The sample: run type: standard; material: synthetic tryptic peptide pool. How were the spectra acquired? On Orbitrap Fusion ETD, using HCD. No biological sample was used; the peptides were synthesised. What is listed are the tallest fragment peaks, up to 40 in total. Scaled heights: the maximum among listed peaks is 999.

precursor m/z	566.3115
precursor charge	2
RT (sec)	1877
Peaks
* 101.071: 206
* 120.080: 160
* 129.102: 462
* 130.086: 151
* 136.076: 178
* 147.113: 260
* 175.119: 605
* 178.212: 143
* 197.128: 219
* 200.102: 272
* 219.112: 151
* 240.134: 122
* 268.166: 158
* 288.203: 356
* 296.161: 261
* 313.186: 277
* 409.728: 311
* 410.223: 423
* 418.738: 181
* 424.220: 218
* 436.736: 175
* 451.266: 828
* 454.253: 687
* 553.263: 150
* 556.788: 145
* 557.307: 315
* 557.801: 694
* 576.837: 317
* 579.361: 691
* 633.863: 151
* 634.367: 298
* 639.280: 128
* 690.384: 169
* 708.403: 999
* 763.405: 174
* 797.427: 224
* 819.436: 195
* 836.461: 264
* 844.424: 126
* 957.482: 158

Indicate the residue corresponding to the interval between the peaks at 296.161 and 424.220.
Taking the difference yields 128.059, in agreement with glutamine (Q), residue mass 128.059.

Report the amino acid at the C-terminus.
Arginine, R.

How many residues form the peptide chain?
9 residues.

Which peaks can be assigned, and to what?
y1 +R	175.119
y2 +L	288.203
y3 +Y	451.266
y4 +K	579.361
y5 +E	708.403
y6 +Q	836.461
y6^2	418.738
y7^2 +A	454.253
b3 +[Gln->pyro-Glu]-QLA	296.161
b4 +Q	424.220
b5 +E	553.263
b7 +KY	844.424
y5-H2O	690.384
y6-NH3	819.436
y6-H2O^2	409.728
y6-NH3^2	410.223
a2	197.128
a3	268.166
precursor-H2O^2	557.307
precursor-NH3^2	557.801
int(AQ)	200.102
int(LAQ)	313.186
imm Q	101.071
imm Y	136.076

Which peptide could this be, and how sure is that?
{"[Gln->pyro-Glu]-QLAQEKYLR": "secure"}

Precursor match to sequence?
The error is 0.0 ppm, given a calculated m/z of 566.3115.

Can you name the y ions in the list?
y1, y2, y3, y4, y5, y6 and y7.